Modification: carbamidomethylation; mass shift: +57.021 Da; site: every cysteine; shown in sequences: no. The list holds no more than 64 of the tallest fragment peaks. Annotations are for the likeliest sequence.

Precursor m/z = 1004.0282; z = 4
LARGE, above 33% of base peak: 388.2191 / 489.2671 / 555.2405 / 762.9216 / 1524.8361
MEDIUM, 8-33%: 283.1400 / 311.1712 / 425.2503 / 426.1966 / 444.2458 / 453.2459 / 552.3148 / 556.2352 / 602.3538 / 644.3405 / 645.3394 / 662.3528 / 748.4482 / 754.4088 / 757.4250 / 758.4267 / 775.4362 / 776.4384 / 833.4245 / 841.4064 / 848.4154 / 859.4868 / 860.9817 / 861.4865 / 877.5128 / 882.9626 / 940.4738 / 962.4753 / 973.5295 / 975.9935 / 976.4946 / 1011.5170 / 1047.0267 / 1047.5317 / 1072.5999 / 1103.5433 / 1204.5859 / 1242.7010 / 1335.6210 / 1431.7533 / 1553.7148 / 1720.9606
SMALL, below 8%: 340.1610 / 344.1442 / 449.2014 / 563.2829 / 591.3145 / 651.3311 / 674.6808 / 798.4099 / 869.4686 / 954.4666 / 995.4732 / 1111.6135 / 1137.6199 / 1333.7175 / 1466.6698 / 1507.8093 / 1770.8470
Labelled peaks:
388.2191	y4
489.2671	y5 +T
602.3538	y6 +L
859.4868	y9 +GSL
973.5295	y10 +N
1072.5999	y11 +V
1242.7010	y13 +GL
1524.8361	y16 +PGQ
762.9216	y16++
1720.9606	y18 +PV
860.9817	y18++
311.1712	b3 +NPV
426.1966	b4 +D
555.2405	b5 +E
848.4154	b8 +PPV
1431.7533	b13
833.4245	b15++ +YA
882.9626	b16++ +V
940.4738	b17++ +D
975.9935	b18++ +A
1011.5170	b19++ +A
1047.0267	b20++ +A
1507.8093	y16-NH3
754.4088	y16-NH3++
283.1400	internal PGQ
340.1610	internal PGQG
344.1442	internal VDE
449.2014	internal YAVD
453.2459	internal PGQGL
552.3148	internal PGQGLV
861.4865	y18++ isotope
976.4946	b18++ isotope
1047.5317	b20++ isotope
Rank 1: NPVDEPPVNKELVYAVDAAAAEPVPGQGLVNGSLLTPSGK
Est. probability: 99%
Other possibilities: n/a
Precursor mass error: +1.1 ppm | Bond coverage: 20 of 39 | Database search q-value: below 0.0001 | Neutral mass: 4012.084 Da | Residues whose order the peaks leave open: N1-V3, P6-V8, N9-V13, Y14-A15, A21-E22, P23-V24, P25-Q27, G28-L29, G32-L34, P37-K40

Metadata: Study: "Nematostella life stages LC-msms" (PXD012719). The analysed material came from Nematostella vectensis. Proteins were digested with trypsin. MS2 spectra: HCD, acquired on Q Exactive.